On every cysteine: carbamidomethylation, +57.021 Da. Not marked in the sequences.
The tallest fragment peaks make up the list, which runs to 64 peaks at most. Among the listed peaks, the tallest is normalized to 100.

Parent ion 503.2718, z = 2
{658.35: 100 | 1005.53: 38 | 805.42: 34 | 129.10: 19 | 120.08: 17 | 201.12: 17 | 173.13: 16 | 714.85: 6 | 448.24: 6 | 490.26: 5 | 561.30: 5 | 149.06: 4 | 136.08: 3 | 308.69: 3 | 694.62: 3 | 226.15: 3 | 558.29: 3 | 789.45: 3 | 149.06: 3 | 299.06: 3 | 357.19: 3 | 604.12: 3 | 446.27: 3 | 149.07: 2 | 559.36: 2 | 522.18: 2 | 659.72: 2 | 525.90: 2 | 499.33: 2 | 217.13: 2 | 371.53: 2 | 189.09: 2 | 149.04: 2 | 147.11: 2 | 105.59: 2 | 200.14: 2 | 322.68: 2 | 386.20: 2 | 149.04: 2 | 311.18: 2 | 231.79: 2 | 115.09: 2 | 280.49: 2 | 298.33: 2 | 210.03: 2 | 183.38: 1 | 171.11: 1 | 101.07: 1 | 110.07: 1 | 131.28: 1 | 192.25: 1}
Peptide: SLFPASQQK (near certain, 99%)
PTMs: none
Mass error: -0.0 ppm
Protein match: Zinc finger protein 558 (ZNF558, Q96NG5)
Protein positions: 14-22
Species: Homo sapiens
Neutral mass: 1004.529 Da
Order not shown by the fragments: S1-L2, S6-Q8
Fragment matches: imm Q 101.07; imm F 120.08; y1-H2O 129.10; y1 147.11; a2 173.13; b2 201.12; y3-NH3 386.20; y4 490.26; y5 561.30; y6 658.35; y7 805.42

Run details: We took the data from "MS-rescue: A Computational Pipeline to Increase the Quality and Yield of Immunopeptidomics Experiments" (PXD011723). Organism(s): Homo sapiens. The peptides were analyzed without enzymatic digestion. These spectra were measured on Orbitrap Fusion Lumos.